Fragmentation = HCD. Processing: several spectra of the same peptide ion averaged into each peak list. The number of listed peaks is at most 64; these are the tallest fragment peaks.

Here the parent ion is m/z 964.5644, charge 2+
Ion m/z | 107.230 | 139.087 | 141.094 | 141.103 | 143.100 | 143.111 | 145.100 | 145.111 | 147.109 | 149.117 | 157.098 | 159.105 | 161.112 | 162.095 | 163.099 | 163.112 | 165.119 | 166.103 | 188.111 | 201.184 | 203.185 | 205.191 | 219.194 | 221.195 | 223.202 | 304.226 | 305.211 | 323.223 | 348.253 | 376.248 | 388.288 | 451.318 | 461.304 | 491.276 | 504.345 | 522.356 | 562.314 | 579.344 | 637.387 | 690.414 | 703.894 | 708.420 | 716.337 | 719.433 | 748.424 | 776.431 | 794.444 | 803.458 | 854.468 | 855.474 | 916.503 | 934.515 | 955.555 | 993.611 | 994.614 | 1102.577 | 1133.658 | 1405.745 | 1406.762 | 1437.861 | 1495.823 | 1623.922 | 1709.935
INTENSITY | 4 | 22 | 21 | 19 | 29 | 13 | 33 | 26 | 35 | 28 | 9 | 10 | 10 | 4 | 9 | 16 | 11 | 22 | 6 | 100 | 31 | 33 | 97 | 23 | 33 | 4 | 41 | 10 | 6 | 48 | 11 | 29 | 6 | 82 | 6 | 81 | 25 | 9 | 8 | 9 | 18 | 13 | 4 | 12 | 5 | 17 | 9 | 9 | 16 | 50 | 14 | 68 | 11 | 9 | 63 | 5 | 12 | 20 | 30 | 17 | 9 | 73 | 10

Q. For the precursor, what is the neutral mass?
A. In daltons, 1927.114, from (m/z − 1.00728) × 2.

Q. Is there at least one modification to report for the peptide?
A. Yes. Mods: an iTRAQ 8-plex tag on the N-terminus, an iTRAQ 8-plex tag on K4 and an iTRAQ 8-plex tag on K10.

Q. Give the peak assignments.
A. 491.276 = b2, 522.356 = y2, 934.515 = y6, 994.614 = b4, 376.248 = b1, 305.211 = cleaved tag, 1406.762 = b8, 451.318 = y1, 562.314 = b3, 703.894 = b8^2+, 1437.861 = y8, 916.503 = y6-H2O, 708.420 = y4, 719.433 = y8^2+, 955.555 = p-H2O^2+, 690.414 = y4-H2O, 637.387 = y3, 504.345 = y2-H2O, 348.253 = a1

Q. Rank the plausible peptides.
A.
- [iTRAQ8plex]-ADAK[iTRAQ8plex]PEADAK[iTRAQ8plex] | 0.99